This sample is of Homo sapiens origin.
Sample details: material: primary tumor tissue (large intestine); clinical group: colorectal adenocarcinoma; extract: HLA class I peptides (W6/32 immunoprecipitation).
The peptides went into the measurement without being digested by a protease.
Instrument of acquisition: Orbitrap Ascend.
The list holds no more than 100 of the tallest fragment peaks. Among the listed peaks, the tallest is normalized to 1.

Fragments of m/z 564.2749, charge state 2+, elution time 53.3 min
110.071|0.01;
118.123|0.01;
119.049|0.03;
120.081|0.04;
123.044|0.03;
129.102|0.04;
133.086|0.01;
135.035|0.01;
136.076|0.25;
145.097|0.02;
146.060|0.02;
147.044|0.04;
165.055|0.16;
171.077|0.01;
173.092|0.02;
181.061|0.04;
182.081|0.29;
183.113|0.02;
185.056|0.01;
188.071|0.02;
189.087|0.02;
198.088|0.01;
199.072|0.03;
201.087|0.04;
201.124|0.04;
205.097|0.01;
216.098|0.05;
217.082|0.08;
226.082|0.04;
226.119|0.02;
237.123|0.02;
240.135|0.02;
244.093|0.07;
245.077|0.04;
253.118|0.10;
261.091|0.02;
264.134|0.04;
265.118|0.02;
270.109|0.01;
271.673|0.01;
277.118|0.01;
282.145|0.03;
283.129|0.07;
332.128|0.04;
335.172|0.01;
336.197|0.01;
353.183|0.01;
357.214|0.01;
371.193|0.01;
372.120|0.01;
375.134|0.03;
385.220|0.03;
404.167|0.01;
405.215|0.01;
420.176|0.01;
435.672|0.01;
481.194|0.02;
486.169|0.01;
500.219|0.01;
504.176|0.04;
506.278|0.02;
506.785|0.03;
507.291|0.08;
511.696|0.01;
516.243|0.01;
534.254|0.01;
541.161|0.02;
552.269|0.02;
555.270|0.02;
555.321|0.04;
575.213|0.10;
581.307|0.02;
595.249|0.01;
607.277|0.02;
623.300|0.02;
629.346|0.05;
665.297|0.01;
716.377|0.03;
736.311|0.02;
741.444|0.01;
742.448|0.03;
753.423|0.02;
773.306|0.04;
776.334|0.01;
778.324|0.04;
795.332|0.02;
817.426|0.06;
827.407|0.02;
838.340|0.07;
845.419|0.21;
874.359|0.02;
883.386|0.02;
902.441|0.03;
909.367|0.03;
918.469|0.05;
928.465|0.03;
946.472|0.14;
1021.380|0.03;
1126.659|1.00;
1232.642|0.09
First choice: VERIMSETY
Confidence in the match: 0.99
Modifications: none; Elemental formula: C48H78N12O17S; Monoisotopic mass: 1126.5329 Da; Error: +2.1 ppm; Explained intensity: 28%; Bond coverage: 5 of 8; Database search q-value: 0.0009; Source protein: Calcineurin-binding protein cabin-1 (CABIN1, Q9Y6J0); Organism: Homo sapiens; Measured neutral mass: 1126.535 Da
Assigned peaks: immonium Y (136.076) | y1 (182.081) | a2 (201.124) | y2-H2O (265.118) | y2 (283.129) | b3 (385.220) | y4-H2O (481.194) | p-H2O(2+) (555.270) | b5 (629.346) | b6 (716.377) | a7 (817.426) | b7-H2O (827.407) | b7 (845.419) | a8 (918.469) | b8-H2O (928.465) | b8 (946.472)
Probable co-eluting peptide: NEMEAPTTAY, 2+, precursor 563.74. Ions: b2 (244.093) | y2 (253.118) | b3 (375.134) | b4 (504.176) | y5 (552.269) | b5 (575.213) | y6 (623.300) | b8 (874.359) | y8 (883.386)